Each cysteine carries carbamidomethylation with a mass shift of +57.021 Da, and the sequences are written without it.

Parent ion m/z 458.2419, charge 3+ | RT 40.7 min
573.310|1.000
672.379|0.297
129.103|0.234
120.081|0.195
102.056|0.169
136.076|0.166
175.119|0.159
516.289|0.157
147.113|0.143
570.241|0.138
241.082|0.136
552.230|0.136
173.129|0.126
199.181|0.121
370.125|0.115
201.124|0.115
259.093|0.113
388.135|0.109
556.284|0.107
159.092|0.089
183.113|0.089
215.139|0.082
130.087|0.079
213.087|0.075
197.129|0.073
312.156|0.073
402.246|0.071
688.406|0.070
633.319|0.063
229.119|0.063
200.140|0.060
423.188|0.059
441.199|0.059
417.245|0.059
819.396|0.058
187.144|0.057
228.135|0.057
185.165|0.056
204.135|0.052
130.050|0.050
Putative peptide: EEEVTLVGNNLR
Reliability: 0.99
PTMs: none
Elemental formula: C57H97N17O22
Theoretical neutral mass: 1371.6994 Da
Precursor mass error: +3.2 ppm
Matched intensity: 64%
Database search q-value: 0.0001
Precursor neutral mass: 1371.704 Da
Termini: one end was not made by the enzyme
Order taken from the database: V4-L6, N10-L11
Interpreted peaks:
573.310|1.000 "y5+"
672.379|0.297 "y6+"
129.103|0.234 "none"
120.081|0.195 "none"
102.056|0.169 "a1+"
136.076|0.166 "none"
175.119|0.159 "y1+"
516.289|0.157 "y4+"
147.113|0.143 "none"
570.241|0.138 "b5-H2O+"
241.082|0.136 "b2-H2O+"
552.230|0.136 "none"
173.129|0.126 "int. VT-CO"
199.181|0.121 "none"
370.125|0.115 "b3-H2O+"
201.124|0.115 "int. VT"
259.093|0.113 "b2+"
388.135|0.109 "b3+"
556.284|0.107 "y5-NH3+"
159.092|0.089 "none"
183.113|0.089 "int. VT-H2O"
215.139|0.082 "int. TL"
130.087|0.079 "none"
213.087|0.075 "none"
197.129|0.073 "int. TL-H2O"
312.156|0.073 "none"
402.246|0.071 "y3+"
688.406|0.070 "none"
633.319|0.063 "none"
229.119|0.063 "int. EV"
200.140|0.060 "int. NL-CO"
423.188|0.059 "none"
441.199|0.059 "none"
417.245|0.059 "none"
819.396|0.058 "none"
187.144|0.057 "int. TL-CO"
228.135|0.057 "int. NL"
185.165|0.056 "none"
204.135|0.052 "none"
130.050|0.050 "none"

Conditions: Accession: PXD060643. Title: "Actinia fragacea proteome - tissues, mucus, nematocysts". Source organism: Actinia fragacea. Sample details: extract: SDT buffer protein extract, trypsin digest. Proteolysis: trypsin. The instrument was Q Exactive HF, and the fragmentation method was HCD.